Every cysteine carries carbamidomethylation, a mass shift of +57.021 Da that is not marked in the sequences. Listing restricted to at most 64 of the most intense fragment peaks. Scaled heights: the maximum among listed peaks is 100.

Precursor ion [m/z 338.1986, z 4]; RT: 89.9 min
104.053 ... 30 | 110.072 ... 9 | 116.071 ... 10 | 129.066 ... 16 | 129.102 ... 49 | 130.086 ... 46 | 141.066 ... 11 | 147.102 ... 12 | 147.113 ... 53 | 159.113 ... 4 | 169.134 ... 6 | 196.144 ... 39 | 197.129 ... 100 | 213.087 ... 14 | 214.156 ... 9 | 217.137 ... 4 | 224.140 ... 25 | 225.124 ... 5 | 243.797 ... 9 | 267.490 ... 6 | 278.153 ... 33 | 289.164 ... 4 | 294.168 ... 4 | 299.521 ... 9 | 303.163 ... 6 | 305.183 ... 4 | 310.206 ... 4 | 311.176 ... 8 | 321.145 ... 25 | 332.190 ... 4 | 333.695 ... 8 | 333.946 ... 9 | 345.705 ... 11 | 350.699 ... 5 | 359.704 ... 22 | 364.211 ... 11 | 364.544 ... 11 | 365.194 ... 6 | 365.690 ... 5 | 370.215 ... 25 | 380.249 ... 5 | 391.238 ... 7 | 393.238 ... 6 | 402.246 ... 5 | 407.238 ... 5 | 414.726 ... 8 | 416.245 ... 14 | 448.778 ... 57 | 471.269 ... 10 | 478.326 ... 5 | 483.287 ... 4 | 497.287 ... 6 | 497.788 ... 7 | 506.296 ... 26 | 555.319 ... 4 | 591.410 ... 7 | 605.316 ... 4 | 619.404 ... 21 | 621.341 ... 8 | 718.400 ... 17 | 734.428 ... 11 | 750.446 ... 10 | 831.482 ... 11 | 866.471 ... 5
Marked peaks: {"147.113": "y1", "278.153": "y2", "391.238": "y3", "380.249": "y6^2+", "448.778": "y7^2+", "299.521": "y7^3+", "506.296": "y8^2+", "370.215": "y9^3+", "129.102": "y1-H2O", "130.086": "y1-NH3", "224.140": "b2-H2O", "225.124": "b2-NH3", "365.194": "b6-H2O^2+", "414.726": "b7-H2O^2+", "471.269": "b8-H2O^2+", "214.156": "a2", "333.695": "precursor-H2O^4+", "333.946": "precursor-NH3^4+", "213.087": "internal PN(deam)", "294.168": "internal HR", "393.238": "internal HRV", "605.316": "internal PN(deam)HRV", "718.400": "internal PN(deam)HRVL", "104.053": "immonium M", "110.072": "immonium H"}
Assignment: QLPN(deam)HRVLIMK (confidence 98%)
Monoisotopic mass: 1348.7649 Da
Bonds covered: 7 of 10
Species: Homo sapiens
Observed mass: 1348.765 Da

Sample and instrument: The sample material stems from Homo sapiens. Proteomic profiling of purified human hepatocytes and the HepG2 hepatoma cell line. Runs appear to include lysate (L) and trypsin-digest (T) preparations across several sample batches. Conditions of this sample: method: Q Exactive, LC-MS/MS. Proteolytic enzyme: trypsin. The data were collected using HCD fragmentation.